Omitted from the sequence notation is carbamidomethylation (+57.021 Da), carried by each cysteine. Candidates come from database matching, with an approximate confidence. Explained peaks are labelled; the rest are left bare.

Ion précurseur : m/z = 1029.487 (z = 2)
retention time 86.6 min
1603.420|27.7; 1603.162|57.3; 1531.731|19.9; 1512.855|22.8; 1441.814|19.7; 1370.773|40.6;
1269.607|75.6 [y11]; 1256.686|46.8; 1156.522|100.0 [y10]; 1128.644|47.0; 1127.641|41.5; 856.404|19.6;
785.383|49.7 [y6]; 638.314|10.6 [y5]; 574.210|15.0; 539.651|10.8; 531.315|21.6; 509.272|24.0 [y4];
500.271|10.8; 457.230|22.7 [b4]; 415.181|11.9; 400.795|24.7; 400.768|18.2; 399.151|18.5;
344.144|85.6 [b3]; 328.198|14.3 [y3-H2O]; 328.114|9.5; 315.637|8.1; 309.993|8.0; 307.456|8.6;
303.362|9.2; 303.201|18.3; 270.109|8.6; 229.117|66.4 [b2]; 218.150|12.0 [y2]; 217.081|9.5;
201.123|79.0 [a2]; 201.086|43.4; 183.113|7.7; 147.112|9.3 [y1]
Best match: DIDLANFINDAAFEYQAK - 90%
Bonds covered: 10 of 17
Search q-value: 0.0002
Observed mass: 2056.959 Da
Probable second peptide in the scan: ESEAEAAIEGLQNAILDGVK [z=2] - 217.081 is b2, 303.201 is y3, 531.315 is y5, 1127.641 is y11, 1256.686 is y12

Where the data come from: The origin of the sample is Schistosoma mansoni. Recorded for this sample: material: esophageal fragment of adult worm; time: adult, 45 days after mouse infection. Digestion of the proteins employed trypsin. Acquired on Q Exactive HF.